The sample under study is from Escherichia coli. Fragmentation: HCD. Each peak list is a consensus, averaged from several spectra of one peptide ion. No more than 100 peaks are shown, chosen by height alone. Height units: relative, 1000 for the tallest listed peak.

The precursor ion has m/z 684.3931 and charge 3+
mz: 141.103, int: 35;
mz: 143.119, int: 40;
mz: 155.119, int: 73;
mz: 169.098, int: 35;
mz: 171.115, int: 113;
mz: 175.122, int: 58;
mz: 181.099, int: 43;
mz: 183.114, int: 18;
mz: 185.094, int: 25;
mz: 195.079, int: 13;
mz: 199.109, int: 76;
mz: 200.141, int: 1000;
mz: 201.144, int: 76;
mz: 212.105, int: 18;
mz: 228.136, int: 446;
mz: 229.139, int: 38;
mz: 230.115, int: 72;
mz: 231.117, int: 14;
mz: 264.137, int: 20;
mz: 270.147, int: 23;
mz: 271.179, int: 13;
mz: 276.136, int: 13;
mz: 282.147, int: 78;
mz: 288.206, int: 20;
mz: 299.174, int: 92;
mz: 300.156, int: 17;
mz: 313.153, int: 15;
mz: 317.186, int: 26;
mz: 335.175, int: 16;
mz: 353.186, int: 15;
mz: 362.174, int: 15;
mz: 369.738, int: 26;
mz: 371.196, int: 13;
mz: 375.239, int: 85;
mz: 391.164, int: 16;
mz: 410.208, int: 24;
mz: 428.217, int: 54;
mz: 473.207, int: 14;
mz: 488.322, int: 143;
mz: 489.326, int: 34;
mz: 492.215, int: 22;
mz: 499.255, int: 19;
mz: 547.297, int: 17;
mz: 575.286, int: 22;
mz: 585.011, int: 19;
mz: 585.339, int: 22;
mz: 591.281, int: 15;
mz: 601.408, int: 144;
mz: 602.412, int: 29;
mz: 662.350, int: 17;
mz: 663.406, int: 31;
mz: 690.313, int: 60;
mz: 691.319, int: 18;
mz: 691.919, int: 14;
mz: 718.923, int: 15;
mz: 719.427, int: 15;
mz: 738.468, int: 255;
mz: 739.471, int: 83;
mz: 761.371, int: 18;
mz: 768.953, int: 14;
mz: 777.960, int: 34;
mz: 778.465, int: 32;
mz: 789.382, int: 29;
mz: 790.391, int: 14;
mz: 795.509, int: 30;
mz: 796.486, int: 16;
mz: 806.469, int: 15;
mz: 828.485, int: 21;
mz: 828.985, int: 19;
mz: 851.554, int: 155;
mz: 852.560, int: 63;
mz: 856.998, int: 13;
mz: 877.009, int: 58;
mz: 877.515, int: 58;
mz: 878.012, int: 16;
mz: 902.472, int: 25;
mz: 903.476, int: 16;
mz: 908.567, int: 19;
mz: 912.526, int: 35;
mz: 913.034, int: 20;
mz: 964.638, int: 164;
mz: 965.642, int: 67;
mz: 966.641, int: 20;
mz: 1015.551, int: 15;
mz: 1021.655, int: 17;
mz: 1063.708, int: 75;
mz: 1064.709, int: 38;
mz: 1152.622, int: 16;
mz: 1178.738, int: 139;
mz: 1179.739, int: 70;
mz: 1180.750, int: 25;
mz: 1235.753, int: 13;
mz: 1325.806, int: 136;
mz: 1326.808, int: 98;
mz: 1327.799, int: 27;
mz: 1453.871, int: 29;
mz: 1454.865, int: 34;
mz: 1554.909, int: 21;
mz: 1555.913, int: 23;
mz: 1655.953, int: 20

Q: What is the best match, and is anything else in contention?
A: (cam)-GLAPTTQFDVLIHILSLR (0.99)

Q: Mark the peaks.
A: 141.10: int AP-CO; 169.10: int AP; 171.12: int PT-CO; 175.12: y1; 181.10: int PT-H2O; 199.11: int PT; 200.14: a2; 201.14: a2 isotope; 212.11: int TQ-H2O; 228.14: b2; 229.14: b2 isotope; 230.12: int TQ; 231.12: int TQ isotope; 270.15: int APT; 271.18: a3; 276.14: int QF; 282.15: int PTT-H2O; 288.21: y2; 299.17: b3; 300.16: int PTT; 362.17: int FDV; 369.74: y6++; 371.20: int APTT; 375.24: y3; 391.16: int QFD; 428.22: int PTTQ; 488.32: y4; 489.33: y4 isotope; 492.22: int TQFD; 575.29: int PTTQF; 585.01: y15+++; 585.34: y15+++ isotope; 601.41: y5; 602.41: y5 isotope; 663.41: y11++; 690.31: int PTTQFD; 691.32: int PTTQFD isotope; 718.92: y12-NH3++; 719.43: y12-NH3++ isotope; 738.47: y6; 739.47: y6 isotope; 768.95: y13-H2O++; 777.96: y13++; 778.47: y13++ isotope; 828.49: y14++; 828.99: y14++ isotope; 851.55: y7; 852.56: y7 isotope; 877.01: y15++; 877.52: y15++ isotope; 878.01: y15++ 2nd isotope; 912.53: y16++; 913.03: y16++ isotope; 964.64: y8; 965.64: y8 isotope; 966.64: y8 2nd isotope; 1063.71: y9; 1064.71: y9 isotope; 1178.74: y10; 1179.74: y10 isotope; 1180.75: y10 2nd isotope; 1325.81: y11; 1326.81: y11 isotope; 1327.80: y11 2nd isotope; 1453.87: y12; 1454.87: y12 isotope; 1554.91: y13; 1555.91: y13 isotope; 1655.95: y14